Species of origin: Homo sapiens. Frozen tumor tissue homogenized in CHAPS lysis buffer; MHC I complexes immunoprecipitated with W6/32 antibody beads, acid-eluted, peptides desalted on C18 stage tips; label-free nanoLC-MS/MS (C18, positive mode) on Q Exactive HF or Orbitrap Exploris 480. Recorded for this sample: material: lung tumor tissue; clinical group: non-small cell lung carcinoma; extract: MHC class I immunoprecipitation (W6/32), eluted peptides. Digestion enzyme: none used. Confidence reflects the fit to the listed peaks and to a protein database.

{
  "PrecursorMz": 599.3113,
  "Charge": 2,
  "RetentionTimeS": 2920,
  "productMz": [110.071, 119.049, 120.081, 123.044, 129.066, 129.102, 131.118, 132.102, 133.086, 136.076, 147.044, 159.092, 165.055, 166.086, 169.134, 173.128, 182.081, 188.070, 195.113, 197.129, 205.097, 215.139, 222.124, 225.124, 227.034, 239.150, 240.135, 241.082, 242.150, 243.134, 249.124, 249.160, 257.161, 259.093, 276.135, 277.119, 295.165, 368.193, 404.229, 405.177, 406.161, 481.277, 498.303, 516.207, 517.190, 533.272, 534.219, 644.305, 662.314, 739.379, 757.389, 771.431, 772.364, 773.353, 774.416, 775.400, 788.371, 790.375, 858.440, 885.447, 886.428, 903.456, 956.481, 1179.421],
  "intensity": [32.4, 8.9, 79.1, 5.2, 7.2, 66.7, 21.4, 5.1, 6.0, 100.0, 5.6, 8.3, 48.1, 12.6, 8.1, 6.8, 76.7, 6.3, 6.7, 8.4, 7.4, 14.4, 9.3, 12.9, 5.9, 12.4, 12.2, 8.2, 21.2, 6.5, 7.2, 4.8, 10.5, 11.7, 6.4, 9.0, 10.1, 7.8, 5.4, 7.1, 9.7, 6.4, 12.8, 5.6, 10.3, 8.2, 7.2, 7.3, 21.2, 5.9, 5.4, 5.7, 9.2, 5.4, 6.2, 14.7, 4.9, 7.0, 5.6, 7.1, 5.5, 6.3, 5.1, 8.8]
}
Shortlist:
#1 IQKQFEELY (confidence 99%)
PTMs: none | Elemental formula: C56H84N12O17 | Precursor error: +0.3 ppm | Matched intensity: 44% | Backbone bonds with an ion: 5 of 8 | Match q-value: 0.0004 | Protein match: Condensin-2 complex subunit G2 (NCAPG2, Q86XI2) | Protein positions: 374-382 | Taxon: Homo sapiens
Peak labels: 120.081 is immonium F, 136.076 is immonium Y, 182.081 is y1, 225.124 is b2-NH3, 242.150 is b2, 295.165 is y2, 404.229 is int KQF, 405.177 is int QFE, 406.161 is int FEE, 481.277 is b4-NH3, 498.303 is b4, 533.272 is int KQFE, 534.219 is int QFEE, 757.389 is b6-NH3, 774.416 is b6, 885.447 is b7-H2O, 886.428 is b7-NH3, 903.456 is b7, 956.481 is y7